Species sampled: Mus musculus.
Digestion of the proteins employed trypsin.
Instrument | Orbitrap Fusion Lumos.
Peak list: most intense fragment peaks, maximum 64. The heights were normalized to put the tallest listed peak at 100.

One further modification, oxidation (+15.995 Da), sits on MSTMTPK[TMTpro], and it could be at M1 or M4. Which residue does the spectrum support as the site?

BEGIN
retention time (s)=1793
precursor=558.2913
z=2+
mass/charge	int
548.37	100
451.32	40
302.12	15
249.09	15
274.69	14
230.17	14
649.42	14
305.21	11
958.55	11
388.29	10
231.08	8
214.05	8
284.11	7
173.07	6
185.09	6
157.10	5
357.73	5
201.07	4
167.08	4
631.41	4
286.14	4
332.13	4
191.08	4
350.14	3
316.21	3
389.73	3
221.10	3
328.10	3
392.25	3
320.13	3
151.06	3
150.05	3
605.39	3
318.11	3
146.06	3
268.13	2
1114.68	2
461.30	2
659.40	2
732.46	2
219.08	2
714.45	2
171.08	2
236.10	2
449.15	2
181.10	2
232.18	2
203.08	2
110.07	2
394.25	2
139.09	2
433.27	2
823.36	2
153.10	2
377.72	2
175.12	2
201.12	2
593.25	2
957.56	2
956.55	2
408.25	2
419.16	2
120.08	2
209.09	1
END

b2+ at 219.08 and b3+ at 320.13 will fit M4 but will not fit M1. Position of the modification: M4. Written out: MSTM[Oxidation]TPK[TMTpro].

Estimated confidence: 0.99
What each peak is:
- y2+, 548.37
- y1+, 451.32
- b3-H2O+, 302.12
- internal TM[Oxidation], 249.09
- y3+, 649.42
- tag ion, 305.21
- internal TM[Oxidation]-H2O, 231.08
- b2-H2O+, 201.07
- y3-H2O+, 631.41
- internal TM[Oxidation]T-H2O, 332.13
- a2+, 191.08
- internal TM[Oxidation]T, 350.14
- y4-H2O++, 389.73
- internal TM[Oxidation]-CO, 221.10
- b3+, 320.13
- y4-CH4SO+, 732.46
- b2+, 219.08
- b4-H2O+, 449.15